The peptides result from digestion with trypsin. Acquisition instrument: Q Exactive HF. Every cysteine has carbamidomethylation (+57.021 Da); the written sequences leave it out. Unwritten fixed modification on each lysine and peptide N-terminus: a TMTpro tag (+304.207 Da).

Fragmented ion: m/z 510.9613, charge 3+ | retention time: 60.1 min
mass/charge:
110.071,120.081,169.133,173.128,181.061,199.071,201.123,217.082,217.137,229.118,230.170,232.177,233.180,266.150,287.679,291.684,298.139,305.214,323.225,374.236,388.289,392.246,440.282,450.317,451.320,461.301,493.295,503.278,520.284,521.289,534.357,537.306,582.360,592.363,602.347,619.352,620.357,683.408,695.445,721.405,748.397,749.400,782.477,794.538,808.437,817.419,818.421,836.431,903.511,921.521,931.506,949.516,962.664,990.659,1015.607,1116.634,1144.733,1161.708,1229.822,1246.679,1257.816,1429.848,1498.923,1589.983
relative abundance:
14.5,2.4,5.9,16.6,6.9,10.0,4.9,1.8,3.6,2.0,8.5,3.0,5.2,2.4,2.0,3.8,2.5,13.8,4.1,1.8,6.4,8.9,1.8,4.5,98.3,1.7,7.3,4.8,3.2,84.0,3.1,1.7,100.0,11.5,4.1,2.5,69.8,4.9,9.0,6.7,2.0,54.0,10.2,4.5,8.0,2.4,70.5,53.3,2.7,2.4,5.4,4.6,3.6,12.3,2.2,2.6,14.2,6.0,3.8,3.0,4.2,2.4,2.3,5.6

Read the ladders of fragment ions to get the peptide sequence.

Precursor m/z 510.9613, charge 3+, neutral mass 1529.862 Da.

y ladder from the C-terminus, baseline water + proton = 19.018:
y1 451.320: +432.302 = K(+304.21)
y2 582.360: +131.040 = M
y3 695.445: +113.085 = L/I
y4 782.477: +87.032 = S
Beyond the last y ion, up to the whole peptide (MH+): 748.39 = residues left unassigned

b series | from N-terminus | start H+ (1.007):
b1 392.246: +391.239 = S with the terminal +304.21
b2 521.289: +129.043 = E
b3 620.357: +99.068 = V
b4 749.400: +129.043 = E
b5 836.431: +87.031 = S
b6 949.516: +113.085 = L/I
Going from the last b ion to the whole peptide (MH+ minus water): 563.34 = a gap, perhaps K(+304.21) + M

Result: SEVESLMK, 1529.862 Da (calculated). Note that the steps do not separate L from I.

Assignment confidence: firm
Labelled peaks: 173.128 is int. SL-CO, 199.071 is int. ES-H2O, 201.123 is int. SL, 217.082 is int. ES, 229.118 is int. EV, 291.684 is y(2)²⁺, 305.214 is tag ion, 392.246 is b(1), 451.320 is y(1), 493.295 is a(2), 503.278 is b(2)-H2O, 521.289 is b(2), 582.360 is y(2), 592.363 is a(3), 602.347 is b(3)-H2O, 620.357 is b(3), 695.445 is y(3), 721.405 is a(4), 749.400 is b(4), 782.477 is y(4), 808.437 is a(5), 818.421 is b(5)-H2O, 836.431 is b(5), 921.521 is a(6), 931.506 is b(6)-H2O, 949.516 is b(6)